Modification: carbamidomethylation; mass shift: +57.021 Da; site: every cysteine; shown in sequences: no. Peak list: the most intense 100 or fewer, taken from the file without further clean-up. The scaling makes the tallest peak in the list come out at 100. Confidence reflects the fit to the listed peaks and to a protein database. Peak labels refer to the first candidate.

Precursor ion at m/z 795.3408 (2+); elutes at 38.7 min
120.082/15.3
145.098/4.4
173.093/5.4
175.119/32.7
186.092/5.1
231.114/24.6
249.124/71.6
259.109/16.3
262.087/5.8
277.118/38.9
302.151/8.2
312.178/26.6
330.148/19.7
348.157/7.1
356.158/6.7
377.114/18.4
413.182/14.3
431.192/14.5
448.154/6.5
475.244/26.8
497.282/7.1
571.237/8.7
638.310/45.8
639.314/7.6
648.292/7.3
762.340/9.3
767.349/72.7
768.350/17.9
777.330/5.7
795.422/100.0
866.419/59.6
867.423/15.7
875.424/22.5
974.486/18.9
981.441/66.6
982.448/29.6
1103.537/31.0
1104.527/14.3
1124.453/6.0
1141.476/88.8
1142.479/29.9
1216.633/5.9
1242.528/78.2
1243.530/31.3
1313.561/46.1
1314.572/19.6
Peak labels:
ion	m/z
imm(F)	120.08
int AT-CO	145.10
int AT	173.09
y1+	175.12
a2+	249.12
b2-H2O+	259.11
int TC	262.09
b2+	277.12
y2+	312.18
b3-H2O+	330.15
b3+	348.16
int TCD	377.11
b4-H2O+	431.19
int ATCD	448.15
y3+	475.24
y8++	571.24
y4+	638.31
y4+ isotope	639.31
y5+	767.35
y5+ isotope	768.35
y6+	866.42
y6+ isotope	867.42
y7+	981.44
y7+ isotope	982.45
y8-NH3+	1124.45
y8+	1141.48
y8+ isotope	1142.48
y9+	1242.53
y9+ isotope	1243.53
y10+	1313.56
y10+ isotope	1314.57
Assignment: EFATCDVEYYHR (confidence 99%)
Modified residues: only the fixed ones | Molecular formula: C70H96N18O23S | Precursor mass error: +3.4 ppm | Bond coverage: 10 of 11 | From protein: Leucine--tRNA ligase (leuS, Q57B80) | Protein positions: 125-136 | Stretches of unproven order: E1-F2

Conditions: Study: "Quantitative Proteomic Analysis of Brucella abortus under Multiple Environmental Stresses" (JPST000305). Origin (species): Brucella abortus. Brucella abortus was exposed for 3 h to seven single stresses (serum, nutrient starvation, acid/heat/salt/osmotic, peroxide/nitric oxide, oxygen deficiency, iron limitation, polymyxin B) and a combined multi-stress, then compared with a control grown in tryptic soy broth. Label-free proteomics quantified the proteome changes, with two biological and two technical replicates per condition. Sample details: strain: 104-M; material: cells. Digestion of the proteins employed trypsin. Instrument = Q Exactive.